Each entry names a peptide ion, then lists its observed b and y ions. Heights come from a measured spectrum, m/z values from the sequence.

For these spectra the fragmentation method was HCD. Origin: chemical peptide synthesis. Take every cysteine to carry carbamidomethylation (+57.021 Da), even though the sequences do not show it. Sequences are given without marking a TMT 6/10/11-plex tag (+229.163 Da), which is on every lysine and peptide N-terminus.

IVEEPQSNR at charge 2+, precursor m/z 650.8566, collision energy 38
175.119	44	y1
289.162	8	y2
343.254	65	b1
376.194	7	y3
442.323	32	b2
571.365	48	b3
601.305	100	y5
700.408	93	b4
730.348	26	y6
797.461	4	b5
859.390	21	y7
925.519	14	b6
958.459	47	y8
1012.551	3	b7

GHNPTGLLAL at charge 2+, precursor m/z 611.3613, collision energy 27
203.139	3	y2
316.223	2	y3
368.701	5	b5++
397.211	32	b6++
424.251	3	b2
453.753	100	b7++
510.295	69	b8++
538.294	8	b3
545.814	44	b9++
684.429	2	y7
736.394	2	b5
793.415	2	b6
906.500	5	b7
1019.584	2	b8

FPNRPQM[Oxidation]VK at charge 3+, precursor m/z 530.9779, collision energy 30
311.693	3	y3++
372.721	76	b4++
376.276	47	y1
377.239	92	b1
421.248	6	b5++
424.249	43	y5++
475.344	39	y2
485.277	10	b6++
502.300	1	y6++
558.795	6	b7++
588.334	11	b3
607.847	100	y8++
622.380	15	y3
744.435	7	b4
750.438	3	y4
847.491	17	y5
1214.688	1	y8

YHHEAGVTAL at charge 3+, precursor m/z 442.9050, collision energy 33
132.102	39	y1
203.139	11	y2
334.179	17	b3++
393.234	4	b1
398.701	50	b4++
434.219	35	b5++
462.730	100	b6++
512.264	19	b7++
530.292	22	b2
562.788	5	b8++
598.307	5	b9++
667.351	6	b3
796.394	3	b4
924.453	2	b6

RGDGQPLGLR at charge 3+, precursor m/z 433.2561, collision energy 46
175.119	100	y1
193.639	18	b1++
222.150	7	b2++
278.184	1	y5++
279.664	92	b3++
288.203	7	y2
308.174	22	b4++
345.224	46	y3
372.204	71	b5++
386.271	7	b1
420.730	16	b6++
443.293	6	b2
458.309	45	y4
477.272	3	b7++
505.783	2	b8++
555.361	39	y5
558.320	15	b3
615.341	40	b4
740.441	9	y7
743.400	23	b5
840.453	1	b6
912.490	3	y9

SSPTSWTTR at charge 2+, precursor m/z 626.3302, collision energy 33
175.119	100	y1
276.167	15	y2
317.202	59	b1
377.214	8	y3
404.234	59	b2
424.717	4	y7++
468.233	1	y8++
563.294	7	y4
602.335	24	b4
650.326	7	y5
689.367	46	b5
751.373	3	y6
848.426	35	y7
875.446	20	b6
935.458	22	y8
976.494	16	b7
1077.541	14	b8